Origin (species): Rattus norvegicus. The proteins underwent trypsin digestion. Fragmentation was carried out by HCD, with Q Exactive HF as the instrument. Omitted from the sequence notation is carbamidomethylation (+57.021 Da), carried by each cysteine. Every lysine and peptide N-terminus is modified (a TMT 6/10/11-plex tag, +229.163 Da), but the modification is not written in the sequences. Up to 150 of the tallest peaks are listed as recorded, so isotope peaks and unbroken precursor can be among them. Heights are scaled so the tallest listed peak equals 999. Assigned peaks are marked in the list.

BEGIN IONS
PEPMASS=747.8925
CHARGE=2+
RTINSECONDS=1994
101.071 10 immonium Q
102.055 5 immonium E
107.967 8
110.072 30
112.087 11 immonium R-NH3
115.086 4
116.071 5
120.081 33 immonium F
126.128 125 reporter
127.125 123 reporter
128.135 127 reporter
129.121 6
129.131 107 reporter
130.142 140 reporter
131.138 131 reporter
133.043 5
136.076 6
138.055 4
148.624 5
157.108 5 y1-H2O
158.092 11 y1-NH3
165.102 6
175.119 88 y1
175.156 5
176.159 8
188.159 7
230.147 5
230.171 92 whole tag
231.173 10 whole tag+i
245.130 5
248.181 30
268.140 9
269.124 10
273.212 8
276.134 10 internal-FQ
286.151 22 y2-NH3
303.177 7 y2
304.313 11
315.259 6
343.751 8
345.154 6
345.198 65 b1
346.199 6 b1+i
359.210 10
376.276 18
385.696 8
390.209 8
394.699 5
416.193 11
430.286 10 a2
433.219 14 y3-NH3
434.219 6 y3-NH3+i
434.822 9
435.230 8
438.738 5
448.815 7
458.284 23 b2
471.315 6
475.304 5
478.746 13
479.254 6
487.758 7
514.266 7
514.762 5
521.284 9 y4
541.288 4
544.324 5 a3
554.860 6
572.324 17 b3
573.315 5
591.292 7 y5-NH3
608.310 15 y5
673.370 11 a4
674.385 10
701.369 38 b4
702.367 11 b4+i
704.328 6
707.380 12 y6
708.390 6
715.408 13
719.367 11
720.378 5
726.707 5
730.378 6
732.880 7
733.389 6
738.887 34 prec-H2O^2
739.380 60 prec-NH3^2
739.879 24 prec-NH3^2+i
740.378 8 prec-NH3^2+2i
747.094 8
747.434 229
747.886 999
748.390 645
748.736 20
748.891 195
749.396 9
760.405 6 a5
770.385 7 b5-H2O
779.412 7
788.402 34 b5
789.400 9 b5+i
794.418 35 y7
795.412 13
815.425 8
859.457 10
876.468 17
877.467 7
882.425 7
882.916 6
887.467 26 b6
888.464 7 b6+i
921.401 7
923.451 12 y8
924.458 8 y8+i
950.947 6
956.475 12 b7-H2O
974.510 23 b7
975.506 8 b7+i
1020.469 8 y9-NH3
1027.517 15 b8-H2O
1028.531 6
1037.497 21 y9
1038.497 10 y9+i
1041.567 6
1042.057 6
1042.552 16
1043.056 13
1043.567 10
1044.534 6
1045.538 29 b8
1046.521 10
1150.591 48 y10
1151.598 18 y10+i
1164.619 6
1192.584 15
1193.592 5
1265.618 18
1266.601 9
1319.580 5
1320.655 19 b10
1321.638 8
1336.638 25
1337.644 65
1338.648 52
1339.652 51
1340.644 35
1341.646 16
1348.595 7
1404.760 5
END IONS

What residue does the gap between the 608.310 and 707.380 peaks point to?
Difference 99.070, in line with valine (V) (residue mass 99.068).

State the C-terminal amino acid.
R = arginine.

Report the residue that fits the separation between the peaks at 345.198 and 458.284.
With a residue mass of 113.084, leucine or isoleucine (L/I) matches the gap of 113.086.

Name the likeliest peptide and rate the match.
DLNESVSAFQR (confidence 0.99)